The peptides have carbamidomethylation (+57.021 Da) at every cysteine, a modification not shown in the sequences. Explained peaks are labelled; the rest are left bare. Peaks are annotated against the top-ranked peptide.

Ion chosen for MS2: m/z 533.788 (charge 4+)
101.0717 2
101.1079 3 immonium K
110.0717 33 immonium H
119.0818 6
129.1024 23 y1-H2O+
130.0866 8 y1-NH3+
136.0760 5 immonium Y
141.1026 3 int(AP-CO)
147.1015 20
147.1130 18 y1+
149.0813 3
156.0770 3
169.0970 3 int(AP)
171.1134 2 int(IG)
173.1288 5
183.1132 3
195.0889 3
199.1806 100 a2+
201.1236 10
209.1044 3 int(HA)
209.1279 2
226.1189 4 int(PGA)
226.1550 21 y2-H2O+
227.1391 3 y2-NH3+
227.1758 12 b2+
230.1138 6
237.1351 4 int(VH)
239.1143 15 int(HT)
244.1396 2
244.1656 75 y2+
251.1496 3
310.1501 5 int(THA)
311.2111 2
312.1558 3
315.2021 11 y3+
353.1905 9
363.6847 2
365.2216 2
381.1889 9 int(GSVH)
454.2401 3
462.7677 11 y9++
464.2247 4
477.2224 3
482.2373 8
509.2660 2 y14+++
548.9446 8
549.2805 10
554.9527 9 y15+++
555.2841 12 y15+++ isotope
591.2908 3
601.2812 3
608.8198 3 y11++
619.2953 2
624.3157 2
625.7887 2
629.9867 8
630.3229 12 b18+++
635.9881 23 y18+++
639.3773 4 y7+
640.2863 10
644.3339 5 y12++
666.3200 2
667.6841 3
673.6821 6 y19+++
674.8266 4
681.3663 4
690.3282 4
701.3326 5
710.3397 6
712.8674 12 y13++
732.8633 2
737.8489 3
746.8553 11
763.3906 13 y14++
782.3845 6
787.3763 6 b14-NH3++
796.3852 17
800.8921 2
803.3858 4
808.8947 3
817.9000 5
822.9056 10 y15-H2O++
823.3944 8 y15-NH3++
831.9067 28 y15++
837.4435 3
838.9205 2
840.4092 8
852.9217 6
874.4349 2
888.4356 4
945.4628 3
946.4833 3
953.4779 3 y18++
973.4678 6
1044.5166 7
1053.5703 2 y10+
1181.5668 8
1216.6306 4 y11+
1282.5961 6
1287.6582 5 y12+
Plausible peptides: {"LIGSVHTHAYEERPGAVAPK": "99%"}
Intensity explained: 65%; Backbone bonds with an ion: 13 of 19; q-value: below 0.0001; Protein's organism: Chlamydomonas reinhardtii; Precursor neutral mass: 2131.123 Da; Residues the ladder does not order: G3-V5, E12-R13, P14-V17

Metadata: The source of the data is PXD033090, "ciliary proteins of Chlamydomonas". The biological source of the sample is Chlamydomonas reinhardtii. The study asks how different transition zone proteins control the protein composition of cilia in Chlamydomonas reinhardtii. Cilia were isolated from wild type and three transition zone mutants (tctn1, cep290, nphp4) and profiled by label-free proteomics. Experimental condition: strain: 21gr (CC-1690, mt+); genotype: wild type; material: cilia. The digestion used trypsin. The instrument in this experiment was Q Exactive HF; ions were fragmented by HCD.